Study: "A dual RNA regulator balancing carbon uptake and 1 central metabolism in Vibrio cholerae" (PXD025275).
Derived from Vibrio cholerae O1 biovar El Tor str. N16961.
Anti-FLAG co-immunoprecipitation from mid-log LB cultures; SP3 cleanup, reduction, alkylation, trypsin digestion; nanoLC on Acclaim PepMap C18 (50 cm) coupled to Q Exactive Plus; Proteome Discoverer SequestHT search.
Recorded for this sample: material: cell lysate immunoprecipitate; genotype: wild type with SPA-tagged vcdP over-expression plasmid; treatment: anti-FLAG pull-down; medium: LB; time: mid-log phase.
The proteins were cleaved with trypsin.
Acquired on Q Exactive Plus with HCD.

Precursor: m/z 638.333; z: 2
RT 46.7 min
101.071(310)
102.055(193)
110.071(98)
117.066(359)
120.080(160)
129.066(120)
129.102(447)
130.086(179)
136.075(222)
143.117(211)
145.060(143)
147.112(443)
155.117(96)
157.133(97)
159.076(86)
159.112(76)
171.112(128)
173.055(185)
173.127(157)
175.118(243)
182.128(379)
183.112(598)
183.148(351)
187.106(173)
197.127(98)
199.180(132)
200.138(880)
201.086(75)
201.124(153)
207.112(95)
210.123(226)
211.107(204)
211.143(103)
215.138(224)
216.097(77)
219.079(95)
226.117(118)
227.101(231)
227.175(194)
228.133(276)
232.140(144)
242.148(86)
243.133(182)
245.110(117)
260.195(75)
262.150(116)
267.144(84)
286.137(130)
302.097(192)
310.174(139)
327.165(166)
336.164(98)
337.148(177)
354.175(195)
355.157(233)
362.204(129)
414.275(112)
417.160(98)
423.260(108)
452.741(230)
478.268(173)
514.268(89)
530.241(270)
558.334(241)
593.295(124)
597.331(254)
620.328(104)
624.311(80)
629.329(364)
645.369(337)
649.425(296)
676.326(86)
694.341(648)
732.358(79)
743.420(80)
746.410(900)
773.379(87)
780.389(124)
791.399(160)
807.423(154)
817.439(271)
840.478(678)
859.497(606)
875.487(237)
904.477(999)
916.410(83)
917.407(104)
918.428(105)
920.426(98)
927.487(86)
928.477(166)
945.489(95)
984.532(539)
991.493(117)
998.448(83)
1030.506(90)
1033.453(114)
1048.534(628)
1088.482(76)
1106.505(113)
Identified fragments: 101.071 = a1, 129.102 = y1-H2O, 130.086 = y1-NH3, 147.112 = y1, 200.138 = a2, 210.123 = b2-H2O, 211.107 = b2-NH3, 228.133 = b2, 260.195 = y2, 267.144 = b3-H2O, 354.175 = b4-H2O, 355.157 = b4-NH3, 452.741 = y8++, 478.268 = y4, 593.295 = y5, 629.329 = p-H2O++, 676.326 = y6-H2O, 694.341 = y6, 780.389 = b8-H2O, 807.423 = y7, 840.478 = y8-CH4SO, 904.477 = y8, 984.532 = y10-CH4SO, 998.448 = b10-H2O, 1048.534 = y10
Rank 1: QVGSPITDM[Oxidation]ALK (99%)
Elemental formula: C54H94N14O19S
Organism: Vibrio cholerae